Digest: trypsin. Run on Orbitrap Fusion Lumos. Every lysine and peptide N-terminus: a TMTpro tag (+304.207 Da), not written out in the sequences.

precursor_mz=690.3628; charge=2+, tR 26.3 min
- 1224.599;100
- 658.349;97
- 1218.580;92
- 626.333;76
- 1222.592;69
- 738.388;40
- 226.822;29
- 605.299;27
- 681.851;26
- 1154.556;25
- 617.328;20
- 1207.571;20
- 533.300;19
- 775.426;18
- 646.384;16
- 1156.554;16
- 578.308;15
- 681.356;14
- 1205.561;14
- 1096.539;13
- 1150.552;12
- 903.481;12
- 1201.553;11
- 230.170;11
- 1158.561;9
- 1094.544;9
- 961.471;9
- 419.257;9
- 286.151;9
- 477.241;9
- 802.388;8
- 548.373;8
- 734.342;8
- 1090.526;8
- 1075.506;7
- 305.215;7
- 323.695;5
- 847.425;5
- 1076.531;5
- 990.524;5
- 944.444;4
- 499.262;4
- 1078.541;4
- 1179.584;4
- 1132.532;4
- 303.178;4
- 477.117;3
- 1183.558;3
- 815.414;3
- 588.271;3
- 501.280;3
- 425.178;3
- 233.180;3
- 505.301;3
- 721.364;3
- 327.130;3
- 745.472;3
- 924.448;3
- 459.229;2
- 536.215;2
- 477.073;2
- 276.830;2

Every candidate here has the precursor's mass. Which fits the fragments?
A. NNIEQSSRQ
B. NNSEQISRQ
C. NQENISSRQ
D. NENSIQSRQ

Answer: A
Tally of matched b and y ions: 13 for A, 7 for B, 7 for C and 5 for D.

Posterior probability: 99%
Marked peaks: y2-NH3 286.151, y2 303.178, whole tag 305.215, b1 419.257, y4-H2O 459.229, y4 477.241, a2 505.301, b2 533.300, y5-NH3 588.271, y5 605.299, b8^2+ 617.328, b3 646.384, precursor-H2O^2+ 681.356, precursor-NH3^2+ 681.851, y6 734.342, b4 775.426, y7 847.425, b5 903.481, y8-NH3 944.444, y8 961.471, b6 990.524